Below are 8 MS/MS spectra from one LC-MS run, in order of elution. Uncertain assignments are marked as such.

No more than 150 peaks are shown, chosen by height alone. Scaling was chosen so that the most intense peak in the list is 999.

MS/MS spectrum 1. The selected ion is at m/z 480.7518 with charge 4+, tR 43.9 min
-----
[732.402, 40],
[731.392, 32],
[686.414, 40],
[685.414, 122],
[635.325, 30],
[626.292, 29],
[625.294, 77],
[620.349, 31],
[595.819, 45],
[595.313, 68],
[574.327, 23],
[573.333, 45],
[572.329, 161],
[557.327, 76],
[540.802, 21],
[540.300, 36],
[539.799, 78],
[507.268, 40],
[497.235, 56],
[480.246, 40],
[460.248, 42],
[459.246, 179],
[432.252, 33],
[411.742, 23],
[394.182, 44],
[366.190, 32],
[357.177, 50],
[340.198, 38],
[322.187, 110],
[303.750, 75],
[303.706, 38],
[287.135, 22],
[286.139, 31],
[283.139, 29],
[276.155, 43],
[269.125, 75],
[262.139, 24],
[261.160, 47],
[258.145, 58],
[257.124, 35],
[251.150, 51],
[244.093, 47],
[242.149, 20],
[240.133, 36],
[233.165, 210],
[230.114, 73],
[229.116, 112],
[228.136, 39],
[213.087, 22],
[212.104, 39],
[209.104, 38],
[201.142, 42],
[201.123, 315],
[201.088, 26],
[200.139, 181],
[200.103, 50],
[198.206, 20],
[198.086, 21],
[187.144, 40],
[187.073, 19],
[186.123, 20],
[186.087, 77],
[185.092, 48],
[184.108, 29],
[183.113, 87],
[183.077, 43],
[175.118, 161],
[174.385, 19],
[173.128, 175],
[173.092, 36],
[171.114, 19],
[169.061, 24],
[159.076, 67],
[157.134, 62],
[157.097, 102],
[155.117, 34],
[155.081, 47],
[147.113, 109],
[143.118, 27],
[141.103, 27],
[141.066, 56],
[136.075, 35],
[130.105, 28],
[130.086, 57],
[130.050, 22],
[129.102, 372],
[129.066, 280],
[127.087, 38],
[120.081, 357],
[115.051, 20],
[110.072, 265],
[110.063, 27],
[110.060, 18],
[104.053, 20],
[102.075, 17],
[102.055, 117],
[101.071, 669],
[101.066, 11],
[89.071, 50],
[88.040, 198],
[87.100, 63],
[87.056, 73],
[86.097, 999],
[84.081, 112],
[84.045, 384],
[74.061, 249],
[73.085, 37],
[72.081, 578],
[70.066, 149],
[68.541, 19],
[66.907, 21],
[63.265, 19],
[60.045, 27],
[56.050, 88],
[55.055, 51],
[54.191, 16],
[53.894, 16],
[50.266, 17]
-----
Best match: GATGVEAGAQGGAAHLLHFR
Confidence in the match: confident, 99%
Ion assignments: 72.081 = immonium V | 73.085 = immonium V iso1 | 74.061 = immonium T | 84.045 = immonium E-H2O | 86.097 = immonium L/I | 87.056 = int GG-CO | 87.100 = immonium L/I iso1 | 101.071 = a(2) | 102.055 = immonium E | 102.075 = a(2) iso1 | 110.072 = immonium H | 115.051 = int GG | 120.081 = immonium F | 129.066 = b(2) | 129.102 = int GV-CO | 130.105 = int GV-CO iso1 | 141.066 = int TG-H2O | 155.081 = int AT-H2O | 157.097 = int GV | 159.076 = int TG | 173.092 = int AT | 175.118 = y(1) | 183.077 = int EA-H2O | 186.087 = int QG | 200.103 = int AQ | 201.088 = int EA | 201.123 = int VE-CO | 209.104 = int AH | 212.104 = b(3)-H2O | 229.116 = int VE | 230.114 = b(3) | 240.133 = int TGV-H2O | 251.150 = int HL | 257.124 = int GAQ | 258.145 = int TGV | 269.125 = b(4)-H2O | 286.139 = int GVE | 287.135 = b(4) | 322.187 = y(2) | 357.177 = int GVEA | 411.742 = y(6)^2 | 459.246 = y(3) | 460.248 = y(3) iso1 | 497.235 = b(6)-H2O | 539.799 = y(10)^2 | 540.300 = y(10)^2 iso1 | 540.802 = y(10)^2 iso2 | 572.329 = y(4) | 573.333 = y(4) iso1 | 595.313 = y(11)-NH3^2 | 595.819 = y(11)-NH3^2 iso1 | 625.294 = b(8)-H2O | 626.292 = b(8)-H2O iso1 | 685.414 = y(5) | 686.414 = y(5) iso1

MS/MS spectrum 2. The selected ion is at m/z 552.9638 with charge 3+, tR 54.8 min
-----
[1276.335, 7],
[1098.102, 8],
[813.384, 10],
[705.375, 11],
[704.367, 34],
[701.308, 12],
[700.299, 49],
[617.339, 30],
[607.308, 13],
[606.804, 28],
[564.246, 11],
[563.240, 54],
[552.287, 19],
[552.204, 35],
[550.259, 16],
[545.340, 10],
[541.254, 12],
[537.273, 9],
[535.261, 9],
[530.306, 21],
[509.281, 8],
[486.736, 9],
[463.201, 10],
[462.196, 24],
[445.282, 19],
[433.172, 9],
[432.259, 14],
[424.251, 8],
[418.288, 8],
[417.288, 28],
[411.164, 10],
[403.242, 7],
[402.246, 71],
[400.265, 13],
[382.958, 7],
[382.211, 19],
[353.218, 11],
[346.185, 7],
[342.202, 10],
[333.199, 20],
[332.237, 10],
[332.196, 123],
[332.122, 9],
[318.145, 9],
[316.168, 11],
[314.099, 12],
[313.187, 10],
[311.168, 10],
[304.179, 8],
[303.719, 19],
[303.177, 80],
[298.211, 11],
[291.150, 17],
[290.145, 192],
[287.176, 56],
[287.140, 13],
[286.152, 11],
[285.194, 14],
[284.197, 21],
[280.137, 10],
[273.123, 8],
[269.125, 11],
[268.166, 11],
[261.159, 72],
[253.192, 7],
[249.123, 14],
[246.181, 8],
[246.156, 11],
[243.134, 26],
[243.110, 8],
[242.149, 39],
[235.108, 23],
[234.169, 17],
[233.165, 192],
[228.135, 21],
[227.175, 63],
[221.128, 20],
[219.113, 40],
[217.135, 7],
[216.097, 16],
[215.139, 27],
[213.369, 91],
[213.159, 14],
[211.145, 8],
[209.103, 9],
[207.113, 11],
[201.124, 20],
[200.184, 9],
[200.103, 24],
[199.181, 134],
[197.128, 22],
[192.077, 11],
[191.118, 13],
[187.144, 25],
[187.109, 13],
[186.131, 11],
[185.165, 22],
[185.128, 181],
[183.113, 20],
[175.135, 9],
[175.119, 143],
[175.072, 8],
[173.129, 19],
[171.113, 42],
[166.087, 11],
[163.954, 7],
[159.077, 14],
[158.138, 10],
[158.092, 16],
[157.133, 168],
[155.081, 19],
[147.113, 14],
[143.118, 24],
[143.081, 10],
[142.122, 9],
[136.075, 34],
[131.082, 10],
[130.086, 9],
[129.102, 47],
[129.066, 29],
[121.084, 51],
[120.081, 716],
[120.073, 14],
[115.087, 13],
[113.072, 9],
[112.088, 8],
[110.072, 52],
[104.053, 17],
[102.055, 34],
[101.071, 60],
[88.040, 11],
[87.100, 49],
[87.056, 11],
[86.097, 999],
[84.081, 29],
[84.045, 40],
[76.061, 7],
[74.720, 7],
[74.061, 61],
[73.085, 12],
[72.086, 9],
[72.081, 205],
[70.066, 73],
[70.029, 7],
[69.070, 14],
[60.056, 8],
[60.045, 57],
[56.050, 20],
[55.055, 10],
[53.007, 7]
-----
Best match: LAFILGAASLHTGDDR
Confidence in the match: confident, 99%
Ion assignments: 60.045 = immonium S | 74.061 = immonium T | 86.097 = immonium L/I | 87.100 = immonium L/I iso1 | 88.040 = immonium D | 101.071 = int GA-CO | 110.072 = immonium H | 112.088 = immonium R-NH3 | 115.087 = int AA-CO | 120.081 = immonium F | 121.084 = immonium F iso1 | 129.066 = int GA | 131.082 = int AS-CO | 143.081 = int AA | 143.118 = int LG-CO | 157.133 = a(2) | 158.092 = y(1)-NH3 | 158.138 = a(2) iso1 | 159.077 = int AS | 171.113 = int LG | 173.129 = int SL-CO | 175.119 = y(1) | 183.113 = int SL-H2O | 185.128 = b(2) | 186.131 = b(2) iso1 | 191.118 = int AF-CO | 199.181 = int IL-CO | 200.103 = int GAA | 200.184 = int IL-CO iso1 | 201.124 = int SL | 219.113 = int AF | 227.175 = int IL | 233.165 = int FI-CO | 234.169 = int FI-CO iso1 | 242.149 = int LGA | 261.159 = int FI | 273.123 = y(2)-NH3 | 284.197 = int ILG | 290.145 = y(2) | 291.150 = y(2) iso1 | 313.187 = int LGAA | 332.196 = b(3) | 333.199 = b(3) iso1 | 411.164 = int HTGD | 417.288 = a(4) | 418.288 = a(4) iso1 | 445.282 = b(4) | 462.196 = y(4) | 463.201 = y(4) iso1 | 541.254 = y(11)-H2O^2 | 550.259 = y(11)^2 | 563.240 = y(5) | 564.246 = y(5) iso1 | 606.804 = y(12)^2 | 607.308 = y(12)^2 iso1 | 700.299 = y(6) | 701.308 = y(6) iso1 | 813.384 = y(7)

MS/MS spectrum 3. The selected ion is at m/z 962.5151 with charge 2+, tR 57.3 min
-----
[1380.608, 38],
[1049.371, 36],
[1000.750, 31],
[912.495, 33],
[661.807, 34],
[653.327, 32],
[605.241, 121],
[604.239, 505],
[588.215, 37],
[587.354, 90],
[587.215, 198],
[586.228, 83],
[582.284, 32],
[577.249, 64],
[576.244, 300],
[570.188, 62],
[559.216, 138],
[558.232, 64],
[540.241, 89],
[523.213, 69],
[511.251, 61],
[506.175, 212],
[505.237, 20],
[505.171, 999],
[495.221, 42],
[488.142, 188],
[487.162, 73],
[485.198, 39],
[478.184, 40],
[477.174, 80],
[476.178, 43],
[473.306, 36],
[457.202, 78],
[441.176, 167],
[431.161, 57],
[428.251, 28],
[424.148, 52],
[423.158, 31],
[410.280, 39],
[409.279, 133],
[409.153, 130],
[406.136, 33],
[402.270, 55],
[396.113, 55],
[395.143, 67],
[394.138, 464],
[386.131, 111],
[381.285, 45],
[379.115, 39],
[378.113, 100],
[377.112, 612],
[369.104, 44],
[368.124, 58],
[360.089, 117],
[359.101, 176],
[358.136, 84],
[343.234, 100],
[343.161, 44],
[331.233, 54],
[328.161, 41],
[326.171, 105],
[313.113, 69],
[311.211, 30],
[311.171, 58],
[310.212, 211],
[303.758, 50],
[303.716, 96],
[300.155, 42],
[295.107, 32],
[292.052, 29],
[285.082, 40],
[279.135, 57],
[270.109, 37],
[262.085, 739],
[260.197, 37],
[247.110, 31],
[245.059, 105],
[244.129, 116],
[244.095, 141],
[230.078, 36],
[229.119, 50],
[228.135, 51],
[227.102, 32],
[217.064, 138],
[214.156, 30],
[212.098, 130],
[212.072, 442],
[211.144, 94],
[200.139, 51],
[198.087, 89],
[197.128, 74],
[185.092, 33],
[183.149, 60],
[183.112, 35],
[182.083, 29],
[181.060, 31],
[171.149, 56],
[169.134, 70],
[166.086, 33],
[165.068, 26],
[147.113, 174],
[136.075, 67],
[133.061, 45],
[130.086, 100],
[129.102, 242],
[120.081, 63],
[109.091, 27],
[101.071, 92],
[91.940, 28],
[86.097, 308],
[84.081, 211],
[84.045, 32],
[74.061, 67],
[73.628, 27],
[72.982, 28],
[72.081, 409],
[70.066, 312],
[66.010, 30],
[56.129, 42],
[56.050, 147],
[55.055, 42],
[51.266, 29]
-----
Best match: M[Oxidation]NDQVPLVVPEVNAAALK
Confidence in the match: confident, 99%
Ion assignments: 70.066 = immonium P | 72.081 = immonium V | 84.045 = immonium E-H2O | 84.081 = immonium K-NH3 | 86.097 = immonium L/I | 101.071 = immonium Q | 129.102 = y(1)-H2O | 130.086 = y(1)-NH3 | 147.113 = y(1) | 169.134 = int VP-CO | 183.149 = int PL-CO | 197.128 = int VP | 198.087 = b(2)-CH4SO | 200.139 = int QV-CO | 211.144 = int PL | 227.102 = int PE | 228.135 = int QV | 229.119 = int EV | 230.078 = int ND | 244.095 = int DQ | 245.059 = b(2)-NH3 | 260.197 = y(2) | 262.085 = b(2) | 310.212 = int VPL | 313.113 = b(3)-CH4SO | 326.171 = int VPE | 328.161 = int NAAA | 331.233 = y(3) | 343.161 = int DQV | 358.136 = int NDQ | 359.101 = b(3)-H2O | 360.089 = b(3)-NH3 | 377.112 = b(3) | 378.113 = b(3) iso1 | 379.115 = b(3) iso2 | 402.270 = y(4) | 409.279 = int VPLV | 410.280 = int VPLV iso1 | 441.176 = b(4)-CH4SO | 457.202 = int NDQV | 473.306 = y(5) | 477.174 = a(4) | 487.162 = b(4)-H2O | 488.142 = b(4)-NH3 | 505.171 = b(4) | 506.175 = b(4) iso1 | 511.251 = int PEVNA | 540.241 = b(5)-CH4SO | 576.244 = a(5) | 577.249 = a(5) iso1 | 582.284 = int PEVNAA | 586.228 = b(5)-H2O | 587.215 = b(5)-NH3 | 587.354 = y(6) | 588.215 = b(5)-NH3 iso1 | 604.239 = b(5) | 605.241 = b(5) iso1

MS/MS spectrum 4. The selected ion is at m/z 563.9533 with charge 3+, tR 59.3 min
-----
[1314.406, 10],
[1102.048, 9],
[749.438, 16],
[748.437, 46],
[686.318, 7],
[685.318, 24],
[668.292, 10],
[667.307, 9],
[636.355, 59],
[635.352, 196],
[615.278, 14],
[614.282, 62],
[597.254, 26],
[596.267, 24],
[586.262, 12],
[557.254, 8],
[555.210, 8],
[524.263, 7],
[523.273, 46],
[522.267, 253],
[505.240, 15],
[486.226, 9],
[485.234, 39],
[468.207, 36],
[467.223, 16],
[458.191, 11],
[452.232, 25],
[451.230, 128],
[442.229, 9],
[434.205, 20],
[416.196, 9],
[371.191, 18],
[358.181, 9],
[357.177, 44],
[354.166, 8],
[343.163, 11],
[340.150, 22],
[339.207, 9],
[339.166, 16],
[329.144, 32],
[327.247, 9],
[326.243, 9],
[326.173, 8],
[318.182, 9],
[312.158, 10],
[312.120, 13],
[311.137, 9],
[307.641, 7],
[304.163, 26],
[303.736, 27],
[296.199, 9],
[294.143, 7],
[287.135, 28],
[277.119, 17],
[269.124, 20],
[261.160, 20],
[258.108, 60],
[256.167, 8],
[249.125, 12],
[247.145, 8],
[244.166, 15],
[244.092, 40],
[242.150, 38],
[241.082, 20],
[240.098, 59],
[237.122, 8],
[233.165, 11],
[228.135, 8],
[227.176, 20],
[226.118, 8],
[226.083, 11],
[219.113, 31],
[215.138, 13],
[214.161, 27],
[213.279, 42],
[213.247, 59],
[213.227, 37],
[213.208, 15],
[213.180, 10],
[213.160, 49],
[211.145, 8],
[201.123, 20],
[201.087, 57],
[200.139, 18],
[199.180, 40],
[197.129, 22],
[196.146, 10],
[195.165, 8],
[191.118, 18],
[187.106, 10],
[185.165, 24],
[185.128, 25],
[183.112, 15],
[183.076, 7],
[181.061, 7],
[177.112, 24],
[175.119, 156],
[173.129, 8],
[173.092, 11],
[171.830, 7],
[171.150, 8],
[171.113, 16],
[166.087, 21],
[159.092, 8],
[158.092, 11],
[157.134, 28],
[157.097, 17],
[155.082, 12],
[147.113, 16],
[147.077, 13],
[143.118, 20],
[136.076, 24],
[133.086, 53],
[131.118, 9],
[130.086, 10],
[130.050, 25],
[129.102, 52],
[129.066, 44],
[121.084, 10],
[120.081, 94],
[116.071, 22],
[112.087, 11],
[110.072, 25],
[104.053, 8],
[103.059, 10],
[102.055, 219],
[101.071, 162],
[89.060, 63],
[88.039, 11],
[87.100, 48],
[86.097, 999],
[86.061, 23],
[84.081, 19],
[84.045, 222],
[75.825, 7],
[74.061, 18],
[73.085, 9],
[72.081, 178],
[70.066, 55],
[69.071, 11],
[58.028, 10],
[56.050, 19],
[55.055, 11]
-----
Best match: QDLQEAEQLLAFER
Confidence in the match: confident, 99%
Ion assignments: 84.045 = immonium E-H2O | 86.097 = immonium L/I | 87.100 = immonium L/I iso1 | 88.039 = immonium D | 101.071 = a(1) | 102.055 = immonium E | 103.059 = immonium E iso1 | 112.087 = immonium R-NH3 | 120.081 = immonium F | 121.084 = immonium F iso1 | 157.134 = int LA-CO | 158.092 = y(1)-NH3 | 173.092 = int EA-CO | 175.119 = y(1) | 183.076 = int EA-H2O | 185.128 = int LA | 191.118 = int AF-CO | 199.180 = int LL-CO | 201.087 = int EA | 219.113 = int AF | 226.083 = b(2)-H2O | 226.118 = y(3)^2 | 227.176 = int LL | 240.098 = int QE-H2O | 242.150 = int LQ | 244.092 = b(2) | 249.125 = int FE-CO | 258.108 = int QE | 277.119 = int FE | 287.135 = y(2)-NH3 | 304.163 = y(2) | 311.137 = int QEA-H2O | 318.182 = y(5)^2 | 329.144 = int QEA | 339.166 = b(3)-H2O | 340.150 = b(3)-NH3 | 357.177 = b(3) | 358.181 = b(3) iso1 | 371.191 = int LQE | 434.205 = y(3)-NH3 | 442.229 = int LQEA | 451.230 = y(3) | 452.232 = y(3) iso1 | 458.191 = int QEAE | 467.223 = b(4)-H2O | 468.207 = b(4)-NH3 | 485.234 = b(4) | 505.240 = y(4)-NH3 | 522.267 = y(4) | 523.273 = y(4) iso1 | 596.267 = b(5)-H2O | 597.254 = b(5)-NH3 | 614.282 = b(5) | 635.352 = y(5) | 636.355 = y(5) iso1 | 667.307 = b(6)-H2O | 668.292 = b(6)-NH3 | 685.318 = b(6) | 686.318 = b(6) iso1 | 748.437 = y(6) | 749.438 = y(6) iso1

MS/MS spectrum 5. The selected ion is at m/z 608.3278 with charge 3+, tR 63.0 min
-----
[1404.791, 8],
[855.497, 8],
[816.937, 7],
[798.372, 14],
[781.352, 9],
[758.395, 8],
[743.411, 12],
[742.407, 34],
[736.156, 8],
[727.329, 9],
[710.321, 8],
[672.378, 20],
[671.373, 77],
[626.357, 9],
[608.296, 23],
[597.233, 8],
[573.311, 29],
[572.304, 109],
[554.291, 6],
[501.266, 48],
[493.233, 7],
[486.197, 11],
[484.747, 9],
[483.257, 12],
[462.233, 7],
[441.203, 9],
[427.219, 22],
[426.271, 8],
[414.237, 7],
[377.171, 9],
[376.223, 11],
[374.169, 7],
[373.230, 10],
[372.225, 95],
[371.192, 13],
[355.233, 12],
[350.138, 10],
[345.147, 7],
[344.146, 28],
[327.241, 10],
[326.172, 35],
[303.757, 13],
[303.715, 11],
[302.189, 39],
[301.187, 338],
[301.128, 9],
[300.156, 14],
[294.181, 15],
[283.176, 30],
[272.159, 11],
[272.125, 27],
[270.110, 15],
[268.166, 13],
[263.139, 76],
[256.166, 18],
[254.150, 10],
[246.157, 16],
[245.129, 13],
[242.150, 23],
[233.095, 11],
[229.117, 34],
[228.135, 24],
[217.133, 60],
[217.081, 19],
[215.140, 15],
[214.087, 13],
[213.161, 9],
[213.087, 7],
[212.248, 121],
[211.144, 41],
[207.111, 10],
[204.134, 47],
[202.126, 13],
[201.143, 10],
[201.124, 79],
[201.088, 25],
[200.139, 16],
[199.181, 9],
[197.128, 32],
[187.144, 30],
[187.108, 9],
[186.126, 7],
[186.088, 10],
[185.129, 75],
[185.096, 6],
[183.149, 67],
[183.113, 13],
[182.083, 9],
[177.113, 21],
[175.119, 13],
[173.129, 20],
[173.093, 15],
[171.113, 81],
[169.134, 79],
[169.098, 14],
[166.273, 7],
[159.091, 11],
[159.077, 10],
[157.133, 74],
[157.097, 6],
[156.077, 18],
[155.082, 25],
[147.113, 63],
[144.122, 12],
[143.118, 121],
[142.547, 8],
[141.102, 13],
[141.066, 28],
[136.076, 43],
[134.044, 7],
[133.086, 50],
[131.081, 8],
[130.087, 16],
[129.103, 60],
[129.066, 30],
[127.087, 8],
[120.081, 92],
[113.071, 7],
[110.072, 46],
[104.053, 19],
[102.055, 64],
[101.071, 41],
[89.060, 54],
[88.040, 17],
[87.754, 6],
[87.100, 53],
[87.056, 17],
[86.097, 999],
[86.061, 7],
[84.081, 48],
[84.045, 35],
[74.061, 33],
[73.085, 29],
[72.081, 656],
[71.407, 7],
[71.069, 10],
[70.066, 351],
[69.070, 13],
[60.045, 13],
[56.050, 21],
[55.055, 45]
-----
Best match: GAGNENALAVALAVAEAPGK
Confidence in the match: confident, 99%
Ion assignments: 70.066 = immonium P | 71.069 = immonium P iso1 | 72.081 = immonium V | 73.085 = immonium V iso1 | 74.061 = y(1)^2 | 84.045 = immonium E-H2O | 84.081 = immonium K-NH3 | 86.097 = immonium L/I | 87.056 = immonium N | 87.100 = immonium L/I iso1 | 101.071 = a(2) | 102.055 = immonium E | 127.087 = int PG-CO | 129.066 = b(2) | 129.103 = y(1)-H2O | 130.087 = y(1)-NH3 | 141.102 = int AP-CO | 143.118 = int AV-CO | 144.122 = int AV-CO iso1 | 147.113 = y(1) | 155.082 = int PG | 157.133 = int AL-CO | 169.098 = int AP | 171.113 = int AV | 173.093 = int AE-CO | 185.129 = int AL | 186.088 = b(3) | 187.108 = y(2)-NH3 | 201.088 = int AE | 204.134 = y(2) | 242.150 = int AVA | 256.166 = int ALA | 272.125 = int AEA | 283.176 = y(3)-H2O | 300.156 = int VAE | 301.187 = y(3) | 302.189 = y(3) iso1 | 355.233 = int ALAV | 371.192 = int AVAE | 372.225 = y(4) | 373.230 = y(4) iso1 | 483.257 = y(5)-H2O | 501.266 = y(5) | 554.291 = y(6)-H2O | 572.304 = y(6) | 573.311 = y(6) iso1 | 597.233 = b(7)-NH3 | 671.373 = y(7) | 672.378 = y(7) iso1 | 727.329 = b(8) | 742.407 = y(8) | 743.411 = y(8) iso1 | 781.352 = b(9)-NH3 | 798.372 = b(9) | 855.497 = y(9)

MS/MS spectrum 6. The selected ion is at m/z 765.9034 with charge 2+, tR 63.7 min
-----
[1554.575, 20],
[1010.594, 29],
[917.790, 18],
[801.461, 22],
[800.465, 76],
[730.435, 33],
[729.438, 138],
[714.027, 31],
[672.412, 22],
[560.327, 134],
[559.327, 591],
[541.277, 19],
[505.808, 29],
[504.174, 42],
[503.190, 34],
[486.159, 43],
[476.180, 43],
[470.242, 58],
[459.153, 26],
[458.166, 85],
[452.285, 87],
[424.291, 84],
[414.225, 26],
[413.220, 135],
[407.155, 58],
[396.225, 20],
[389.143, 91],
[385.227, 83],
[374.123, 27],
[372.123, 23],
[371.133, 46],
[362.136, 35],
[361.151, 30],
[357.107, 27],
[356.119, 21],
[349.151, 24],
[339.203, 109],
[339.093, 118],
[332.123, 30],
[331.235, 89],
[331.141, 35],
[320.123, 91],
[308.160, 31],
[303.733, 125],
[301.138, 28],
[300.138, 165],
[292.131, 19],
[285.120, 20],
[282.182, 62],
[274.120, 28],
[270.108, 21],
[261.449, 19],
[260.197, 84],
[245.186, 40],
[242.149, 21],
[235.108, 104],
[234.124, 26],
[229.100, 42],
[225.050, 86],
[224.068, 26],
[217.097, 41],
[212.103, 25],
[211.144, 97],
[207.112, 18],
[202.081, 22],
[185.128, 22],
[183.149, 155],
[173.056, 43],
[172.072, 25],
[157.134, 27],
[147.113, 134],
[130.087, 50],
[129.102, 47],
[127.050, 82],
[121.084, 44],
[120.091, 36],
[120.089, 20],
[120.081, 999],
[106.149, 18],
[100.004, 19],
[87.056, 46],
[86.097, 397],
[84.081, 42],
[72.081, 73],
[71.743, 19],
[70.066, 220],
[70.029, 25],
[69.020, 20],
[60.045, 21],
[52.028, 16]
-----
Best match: GDFSNPLAGIPMAIK
Confidence in the match: confident, 99%
Ion assignments: 60.045 = immonium S | 70.066 = immonium P | 84.081 = immonium K-NH3 | 86.097 = immonium L/I | 87.056 = immonium N | 120.081 = immonium F | 121.084 = immonium F iso1 | 129.102 = y(1)-H2O | 130.087 = y(1)-NH3 | 147.113 = y(1) | 157.134 = int LA-CO | 173.056 = b(2) | 183.149 = int PL-CO | 185.128 = int LA | 202.081 = int SN | 207.112 = int FS-CO | 211.144 = int PL | 212.103 = int NP | 217.097 = int FS-H2O | 229.100 = int PM | 235.108 = int FS | 242.149 = int LAG | 260.197 = y(2) | 282.182 = int PLA | 292.131 = a(3) | 300.138 = int PMA | 301.138 = int PMA iso1 | 320.123 = b(3) | 331.141 = int FSN-H2O | 331.235 = y(3) | 339.203 = int PLAG | 349.151 = int FSN | 389.143 = b(4)-H2O | 396.225 = int NPLA | 407.155 = b(4) | 413.220 = int IPMA | 414.225 = int IPMA iso1 | 452.285 = int PLAGI | 503.190 = b(5)-H2O | 504.174 = b(5)-NH3 | 505.808 = y(10)^2 | 559.327 = y(5) | 560.327 = y(5) iso1 | 672.412 = y(6) | 729.438 = y(7) | 730.435 = y(7) iso1 | 800.465 = y(8) | 801.461 = y(8) iso1 | 1010.594 = y(10)

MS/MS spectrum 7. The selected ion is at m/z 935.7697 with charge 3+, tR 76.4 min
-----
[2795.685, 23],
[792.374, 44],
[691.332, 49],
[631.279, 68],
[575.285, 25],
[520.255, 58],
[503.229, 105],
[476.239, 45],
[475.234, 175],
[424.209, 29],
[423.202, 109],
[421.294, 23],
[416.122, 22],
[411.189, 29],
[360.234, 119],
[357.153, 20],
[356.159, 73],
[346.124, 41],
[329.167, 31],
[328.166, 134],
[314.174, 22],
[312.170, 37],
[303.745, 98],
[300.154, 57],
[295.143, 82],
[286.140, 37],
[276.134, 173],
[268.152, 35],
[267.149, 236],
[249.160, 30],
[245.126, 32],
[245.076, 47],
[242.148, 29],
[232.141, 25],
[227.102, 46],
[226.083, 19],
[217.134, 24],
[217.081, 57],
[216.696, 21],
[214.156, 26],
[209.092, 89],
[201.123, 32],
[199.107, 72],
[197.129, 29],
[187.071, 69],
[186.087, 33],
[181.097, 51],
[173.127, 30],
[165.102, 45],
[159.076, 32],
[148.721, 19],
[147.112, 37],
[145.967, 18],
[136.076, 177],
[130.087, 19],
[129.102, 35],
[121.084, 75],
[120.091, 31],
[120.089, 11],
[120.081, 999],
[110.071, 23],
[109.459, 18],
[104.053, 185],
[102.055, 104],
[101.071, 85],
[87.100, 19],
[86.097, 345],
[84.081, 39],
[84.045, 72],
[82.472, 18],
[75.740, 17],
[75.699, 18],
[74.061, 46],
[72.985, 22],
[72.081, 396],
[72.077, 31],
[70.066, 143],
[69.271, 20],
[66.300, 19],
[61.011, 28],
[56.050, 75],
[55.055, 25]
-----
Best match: EPFFQLGEVTDEMVDYLTSEDGRK
Confidence in the match: tentative, 60%
Ion assignments: 70.066 = immonium P | 72.081 = immonium V | 74.061 = y(1)^2 | 84.045 = immonium E-H2O | 84.081 = immonium K-NH3 | 86.097 = immonium L/I | 87.100 = immonium L/I iso1 | 101.071 = immonium Q | 102.055 = a(1) | 104.053 = immonium M | 120.081 = immonium F | 121.084 = immonium F iso1 | 129.102 = y(1)-H2O | 130.087 = y(1)-NH3 | 136.076 = immonium Y | 147.112 = y(1) | 159.076 = int GE-CO | 173.127 = int VT-CO | 187.071 = int GE | 199.107 = a(2) | 201.123 = int VT | 209.092 = b(2)-H2O | 214.156 = int QL-CO | 217.081 = int TD | 217.134 = int PF-CO | 227.102 = b(2) | 242.148 = int QL | 245.076 = int DE | 245.126 = int PF | 267.149 = int FF-CO | 268.152 = int FF-CO iso1 | 276.134 = int FQ | 286.140 = int GEV | 295.143 = int FF | 300.154 = int LGE | 346.124 = int TDE | 356.159 = b(3)-H2O | 360.234 = y(3) | 423.202 = int FFQ | 424.209 = int FFQ iso1 | 503.229 = b(4)-H2O | 520.255 = int PFFQ | 631.279 = b(5)-H2O | 691.332 = y(6) | 792.374 = y(7)

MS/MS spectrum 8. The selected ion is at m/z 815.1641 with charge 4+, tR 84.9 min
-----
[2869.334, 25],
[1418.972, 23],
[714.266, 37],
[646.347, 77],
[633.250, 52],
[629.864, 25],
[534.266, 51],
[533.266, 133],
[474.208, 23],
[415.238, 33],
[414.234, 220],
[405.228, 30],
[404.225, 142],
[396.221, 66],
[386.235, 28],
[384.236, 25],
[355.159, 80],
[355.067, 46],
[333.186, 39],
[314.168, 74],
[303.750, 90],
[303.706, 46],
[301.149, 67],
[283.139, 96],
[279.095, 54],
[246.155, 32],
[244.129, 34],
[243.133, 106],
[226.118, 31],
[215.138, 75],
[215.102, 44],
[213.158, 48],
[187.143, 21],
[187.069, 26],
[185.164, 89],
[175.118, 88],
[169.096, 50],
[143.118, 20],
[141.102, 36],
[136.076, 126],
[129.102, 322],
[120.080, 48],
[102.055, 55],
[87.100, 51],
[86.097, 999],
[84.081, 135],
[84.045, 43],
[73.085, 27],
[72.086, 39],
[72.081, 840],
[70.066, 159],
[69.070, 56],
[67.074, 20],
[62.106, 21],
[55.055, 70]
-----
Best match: GDKIPAGEYDVVIEAVGRPETQESAIEASAR
Confidence in the match: fairly confident, 90%
Ion assignments: 70.066 = immonium P | 72.081 = immonium V | 73.085 = immonium V iso1 | 84.045 = immonium E-H2O | 84.081 = immonium K-NH3 | 86.097 = immonium L/I | 87.100 = immonium L/I iso1 | 102.055 = immonium E | 136.076 = immonium Y | 141.102 = int PA-CO | 169.096 = int PA | 175.118 = y(1) | 185.164 = int VI-CO | 187.069 = int GE | 213.158 = int VI | 215.102 = int DV | 215.138 = int IE-CO | 226.118 = int PAG | 243.133 = int IE | 244.129 = int DK | 246.155 = y(2) | 279.095 = int YD | 283.139 = b(3)-H2O | 301.149 = b(3) | 314.168 = int DVV | 333.186 = y(3) | 355.159 = int PAGE | 384.236 = int AVGR | 386.235 = a(4) | 396.221 = b(4)-H2O | 404.225 = y(4) | 405.228 = y(4) iso1 | 414.234 = b(4) | 415.238 = b(4) iso1 | 533.266 = y(5) | 534.266 = y(5) iso1 | 633.250 = int PAGEYD | 646.347 = y(6)

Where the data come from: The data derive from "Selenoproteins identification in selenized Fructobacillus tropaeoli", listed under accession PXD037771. Derived from Fructobacillus tropaeoli. Cell-free extract separated by SEC (Superdex 200) with ICP-MS detection of Se; main peak collected, reduced (DTT), alkylated (iodoacetamide), trypsin digested on filter; nanoLC C18 90 min gradient, Q Exactive HF MS/MS. Sample details: strain: CRL 2034; material: cell-free extract; medium: MRSf; time: 24 h growth; extract: size-exclusion chromatography selenium peak fraction, trypsin digest. Enzyme used for proteolysis: trypsin. Fragmentation by HCD; spectra measured on Q Exactive HF.